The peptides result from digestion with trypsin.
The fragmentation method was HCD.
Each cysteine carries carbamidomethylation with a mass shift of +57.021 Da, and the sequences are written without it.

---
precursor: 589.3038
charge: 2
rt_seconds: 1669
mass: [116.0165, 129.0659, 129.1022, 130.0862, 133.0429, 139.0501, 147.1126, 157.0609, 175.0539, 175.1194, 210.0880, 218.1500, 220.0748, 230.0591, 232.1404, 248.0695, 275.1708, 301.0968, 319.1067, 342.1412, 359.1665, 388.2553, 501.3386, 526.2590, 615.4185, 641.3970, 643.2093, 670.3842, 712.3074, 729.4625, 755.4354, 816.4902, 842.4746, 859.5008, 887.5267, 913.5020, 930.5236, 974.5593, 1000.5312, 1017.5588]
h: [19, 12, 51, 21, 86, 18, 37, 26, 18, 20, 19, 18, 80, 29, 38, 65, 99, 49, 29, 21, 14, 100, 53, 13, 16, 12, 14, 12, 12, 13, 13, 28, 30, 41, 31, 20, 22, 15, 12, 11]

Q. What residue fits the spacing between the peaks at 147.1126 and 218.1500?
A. Taking the difference yields 71.0374, in agreement with alanine (A), residue mass 71.0371.

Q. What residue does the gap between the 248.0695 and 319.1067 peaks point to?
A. The gap amounts to 71.0372; the matching residue is alanine (A) at residue mass 71.0371.

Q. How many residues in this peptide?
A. It has 11 residues.

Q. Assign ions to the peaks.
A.
| m/z | ion |
|---|---|
| 147.1126 | y1 +K |
| 218.1500 | y2 +A |
| 275.1708 | y3 +G |
| 388.2553 | y4 +I |
| 501.3386 | y5 +I |
| 859.5008 | y8 +SNR[+0.9840] |
| 1017.5588 | y10 +SA |
| 248.0695 | b2 +CS |
| 319.1067 | b3 +A |
| 129.1022 | y1-H2O |
| 130.0862 | y1-NH3 |
| 641.3970 | y6-NH3 |
| 755.4354 | y7-NH3 |
| 842.4746 | y8-NH3 |
| 913.5020 | y9-NH3 |
| 1000.5312 | y10-NH3 |
| 230.0591 | b2-H2O |
| 301.0968 | b3-H2O |
| 133.0429 | a1 |
| 220.0748 | a2 |
| 129.0659 | GA internal |
| 359.1665 | SNR[+0.9840] internal |

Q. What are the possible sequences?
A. CSASNR[+0.9840]IIGAK (prob. 95%)

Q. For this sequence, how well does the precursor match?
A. Against the calculated m/z of 589.3033, the error is +0.8 ppm.

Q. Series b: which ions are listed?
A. b2 and b3.

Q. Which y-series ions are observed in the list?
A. y1, y2, y3, y4, y5, y8 and y10.

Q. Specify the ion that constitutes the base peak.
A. That's y4 at m/z 388.2553, in other words the last 4 residues (IGAK), charge 1+.